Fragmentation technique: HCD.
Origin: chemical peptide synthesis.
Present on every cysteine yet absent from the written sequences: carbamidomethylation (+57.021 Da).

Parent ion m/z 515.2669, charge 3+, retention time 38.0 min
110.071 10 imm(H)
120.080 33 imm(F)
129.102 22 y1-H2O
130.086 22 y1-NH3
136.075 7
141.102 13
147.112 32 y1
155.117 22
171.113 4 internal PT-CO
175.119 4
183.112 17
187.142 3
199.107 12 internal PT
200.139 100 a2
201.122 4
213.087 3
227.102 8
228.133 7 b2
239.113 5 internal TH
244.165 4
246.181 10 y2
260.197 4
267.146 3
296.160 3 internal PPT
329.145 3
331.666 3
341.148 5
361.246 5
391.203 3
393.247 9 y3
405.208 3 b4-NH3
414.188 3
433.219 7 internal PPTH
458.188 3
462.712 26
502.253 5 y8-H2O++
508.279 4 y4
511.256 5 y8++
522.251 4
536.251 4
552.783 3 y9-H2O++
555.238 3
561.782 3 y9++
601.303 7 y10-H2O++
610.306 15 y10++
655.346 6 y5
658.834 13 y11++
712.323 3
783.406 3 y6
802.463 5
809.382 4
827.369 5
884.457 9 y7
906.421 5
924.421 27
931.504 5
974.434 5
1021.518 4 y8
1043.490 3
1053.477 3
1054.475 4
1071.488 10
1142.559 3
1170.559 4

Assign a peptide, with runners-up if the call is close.
* NIPPTHTQFDFVK 99%

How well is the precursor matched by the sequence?
Referenced to the computed m/z of 515.2683, the error is -2.7 ppm.

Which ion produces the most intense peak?
What appears at m/z 200.139 is a2, namely the first 2 residues (NI), charge 1+, minus CO.

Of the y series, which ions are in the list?
y1, y2, y3, y4, y5, y6, y7, y8, y9, y10 and y11.